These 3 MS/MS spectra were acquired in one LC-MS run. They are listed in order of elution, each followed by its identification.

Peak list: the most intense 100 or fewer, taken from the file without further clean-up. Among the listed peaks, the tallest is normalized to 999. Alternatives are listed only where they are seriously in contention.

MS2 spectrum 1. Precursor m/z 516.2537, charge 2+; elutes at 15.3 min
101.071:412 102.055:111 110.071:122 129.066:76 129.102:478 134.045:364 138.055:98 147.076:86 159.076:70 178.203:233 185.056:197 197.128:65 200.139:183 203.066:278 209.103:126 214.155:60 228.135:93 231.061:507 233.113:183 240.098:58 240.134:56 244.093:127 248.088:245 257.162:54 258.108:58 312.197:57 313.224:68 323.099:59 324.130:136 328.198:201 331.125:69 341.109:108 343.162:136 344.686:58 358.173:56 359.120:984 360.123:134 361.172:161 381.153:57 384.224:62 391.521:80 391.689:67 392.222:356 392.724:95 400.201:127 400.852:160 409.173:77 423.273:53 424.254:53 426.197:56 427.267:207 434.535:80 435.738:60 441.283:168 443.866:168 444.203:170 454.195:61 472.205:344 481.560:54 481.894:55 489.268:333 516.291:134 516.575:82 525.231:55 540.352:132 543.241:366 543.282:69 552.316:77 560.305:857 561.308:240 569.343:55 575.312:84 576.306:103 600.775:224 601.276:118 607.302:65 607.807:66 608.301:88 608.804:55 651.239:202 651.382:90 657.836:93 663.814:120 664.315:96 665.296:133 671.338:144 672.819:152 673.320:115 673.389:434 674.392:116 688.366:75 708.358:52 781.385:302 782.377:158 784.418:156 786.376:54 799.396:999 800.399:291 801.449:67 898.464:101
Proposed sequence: DDQIAKQVD [firm, 98%]
Chemical formula: C42H70N12O18 | Intensity explained: 62% | Backbone bonds with an ion: 7 of 8 | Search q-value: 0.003
What each peak is:
ion	m/z
b7	799.396
b3	359.120
y5	560.305
b2	231.061
y6	673.389
imm. Q	101.071
b5	543.241
y1	134.045
y7-H2O++	392.222
b4	472.205
y4	489.268
b7-H2O	781.385
b7 isotope	800.399
a2	203.066
y5 isotope	561.308
internal AKQV	427.267
internal AKQ	328.198
internal AK	200.139
y2	233.113
internal QIAK	441.283
y3	361.172
b7-NH3	782.377
y7-NH3	784.418
b6	671.338
y3-H2O	343.162
b3 isotope	360.123
internal DQ	244.093
b7++	400.201
y6 isotope	674.392
b3-H2O	341.109
b8	898.464
y7-H2O++ isotope	392.724
internal QV	228.135
a3	331.125
y5-NH3	543.282
internal IAK	313.224
b7-NH3++	391.689
y7	801.449
b4-H2O	454.195
b5-H2O	525.231
internal KQ	257.162

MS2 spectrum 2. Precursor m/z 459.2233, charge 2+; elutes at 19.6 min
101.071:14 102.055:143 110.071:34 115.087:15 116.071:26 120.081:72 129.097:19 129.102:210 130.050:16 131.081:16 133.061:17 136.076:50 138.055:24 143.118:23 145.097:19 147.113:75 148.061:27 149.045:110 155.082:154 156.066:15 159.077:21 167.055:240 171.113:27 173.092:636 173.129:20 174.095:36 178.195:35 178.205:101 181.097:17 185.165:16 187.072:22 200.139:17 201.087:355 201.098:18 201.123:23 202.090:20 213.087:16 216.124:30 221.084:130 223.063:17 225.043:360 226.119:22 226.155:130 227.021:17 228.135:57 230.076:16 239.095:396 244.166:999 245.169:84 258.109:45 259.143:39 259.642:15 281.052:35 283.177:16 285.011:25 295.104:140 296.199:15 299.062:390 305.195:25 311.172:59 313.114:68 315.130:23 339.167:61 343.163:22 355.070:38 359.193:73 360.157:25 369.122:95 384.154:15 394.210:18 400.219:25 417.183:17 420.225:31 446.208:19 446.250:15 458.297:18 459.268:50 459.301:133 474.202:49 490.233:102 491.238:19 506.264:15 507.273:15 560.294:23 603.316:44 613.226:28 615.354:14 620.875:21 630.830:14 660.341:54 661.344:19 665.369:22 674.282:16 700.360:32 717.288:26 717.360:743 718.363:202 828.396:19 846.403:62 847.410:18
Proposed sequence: AEGGLMDPK [firm, 99%]
Chemical formula: C38H64N10O14S | Intensity explained: 54% | Backbone bonds with an ion: 8 of 8 | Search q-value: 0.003
What each peak is:
ion	m/z
y2	244.166
y7	717.360
a2	173.092
b2	201.087
y1-H2O	129.102
y7 isotope	718.363
imm. E	102.055
y2-H2O	226.155
y4	490.233
y2 isotope	245.169
y1	147.113
y3	359.193
y8	846.403
internal GGL	228.135
y6	660.341
b3	258.109
y5	603.316
a2 isotope	174.095
internal GL	171.113
internal LMD	360.157
b4	315.130
internal GL-CO	143.118
internal EG	187.072
internal EG-CO	159.077
b2 isotope	202.090
y8-H2O	828.396
y4 isotope	491.238
y6 isotope	661.344
y8 isotope	847.410
internal GLMD	417.183
b7	674.282
internal DP	213.087

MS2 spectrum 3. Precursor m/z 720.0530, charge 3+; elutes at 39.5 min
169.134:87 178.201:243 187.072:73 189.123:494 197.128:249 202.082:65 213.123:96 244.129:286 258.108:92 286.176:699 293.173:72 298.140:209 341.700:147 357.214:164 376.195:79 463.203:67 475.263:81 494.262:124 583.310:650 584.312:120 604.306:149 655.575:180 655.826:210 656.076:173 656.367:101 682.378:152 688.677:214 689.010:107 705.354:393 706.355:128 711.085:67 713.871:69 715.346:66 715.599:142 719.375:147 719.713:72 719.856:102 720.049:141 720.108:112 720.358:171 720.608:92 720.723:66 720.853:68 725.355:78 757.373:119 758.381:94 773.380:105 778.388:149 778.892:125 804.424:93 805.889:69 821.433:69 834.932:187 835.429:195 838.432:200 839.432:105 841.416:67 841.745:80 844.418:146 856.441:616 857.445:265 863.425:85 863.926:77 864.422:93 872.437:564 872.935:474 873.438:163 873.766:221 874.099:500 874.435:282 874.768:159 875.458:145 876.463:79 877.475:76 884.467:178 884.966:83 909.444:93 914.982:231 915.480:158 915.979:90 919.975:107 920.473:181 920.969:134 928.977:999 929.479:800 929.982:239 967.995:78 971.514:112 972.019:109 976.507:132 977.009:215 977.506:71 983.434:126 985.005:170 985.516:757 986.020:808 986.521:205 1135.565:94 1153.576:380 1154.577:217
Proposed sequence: KSNSVQEAGKINSQASGGLILG [good, 90%]
Chemical formula: C90H156N28O33 | Intensity explained: 42% | Backbone bonds with an ion: 6 of 21 | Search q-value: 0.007
What each peak is:
ion	m/z
b19++	928.977
b20++ isotope	986.020
b19++ isotope	929.479
b20++	985.516
b18++	872.437
y2	189.123
b18++ isotope	872.935
b19++ 2nd isotope	929.982
y19++	914.982
b20-NH3++	977.009
b20++ 2nd isotope	986.521
b17-H2O++ isotope	835.429
b17-H2O++	834.932
b19-NH3++	920.473
y10-H2O	884.467
b18++ 2nd isotope	873.438
y19++ isotope	915.480
b8	844.418
precursor+++	720.049
b19-NH3++ isotope	920.969
b20-H2O++	976.507
b19-H2O++	919.975
b7	773.380
b18-H2O++ 2nd isotope	864.422
internal EAG	258.108
y19++ 2nd isotope	915.979
b18-H2O++	863.425
b18-H2O++ isotope	863.926
b20-NH3++ isotope	977.506
internal SGG	202.082

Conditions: Derived from Physcomitrium patens. Endogenous peptide extraction as described previously; LC-MS/MS on a Q Exactive HF. Sample conditions: material: gametophore; extract: endogenous peptides. The samples were not digested with a protease. Tandem mass spectra were obtained on Q Exactive HF by means of HCD fragmentation.